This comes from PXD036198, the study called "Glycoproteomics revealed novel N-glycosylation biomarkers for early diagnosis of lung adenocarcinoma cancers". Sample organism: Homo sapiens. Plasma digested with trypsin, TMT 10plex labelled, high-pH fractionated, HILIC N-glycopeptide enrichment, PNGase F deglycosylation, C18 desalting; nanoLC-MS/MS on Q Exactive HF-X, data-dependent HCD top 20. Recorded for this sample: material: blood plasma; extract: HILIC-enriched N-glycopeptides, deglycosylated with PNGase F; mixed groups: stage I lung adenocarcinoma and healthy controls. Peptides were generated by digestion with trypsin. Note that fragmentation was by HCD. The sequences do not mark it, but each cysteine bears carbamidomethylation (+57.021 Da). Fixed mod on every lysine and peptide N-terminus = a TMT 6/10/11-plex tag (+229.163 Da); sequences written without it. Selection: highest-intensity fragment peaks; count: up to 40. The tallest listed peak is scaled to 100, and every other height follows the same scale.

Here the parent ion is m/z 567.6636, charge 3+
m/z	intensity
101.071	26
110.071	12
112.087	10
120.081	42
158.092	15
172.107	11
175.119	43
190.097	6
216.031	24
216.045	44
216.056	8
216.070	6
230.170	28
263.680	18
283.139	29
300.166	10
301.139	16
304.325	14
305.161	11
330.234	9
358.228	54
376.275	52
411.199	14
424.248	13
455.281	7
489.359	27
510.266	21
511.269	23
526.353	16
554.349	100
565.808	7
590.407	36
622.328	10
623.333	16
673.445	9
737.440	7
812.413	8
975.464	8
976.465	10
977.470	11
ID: QPVPGQQM(ox)TLK - 99%
Modified residues: oxidation on M8; Theoretical neutral mass: 1699.9697 Da; Bond coverage: 7 of 10; Protein: Complement C3 (C3, P01024); Species: Homo sapiens; Measured neutral mass: 1699.969 Da; Order taken from the database: P4-Q7
Fragment annotation: y1 +K = 376.275, y2 +L = 489.359, y3 +T = 590.407, y4 +M(ox) = 737.440, b1 +Q = 358.228, b2 +P = 455.281, b3 +V = 554.349, y4-CH4SO = 673.445, y5-H2O 2+ = 424.248, y8-NH3 2+ = 565.808, a1 = 330.234, a3 = 526.353, PGQ internal = 283.139, PGQQ internal = 411.199, imm(Q) = 101.071, intact tag = 230.170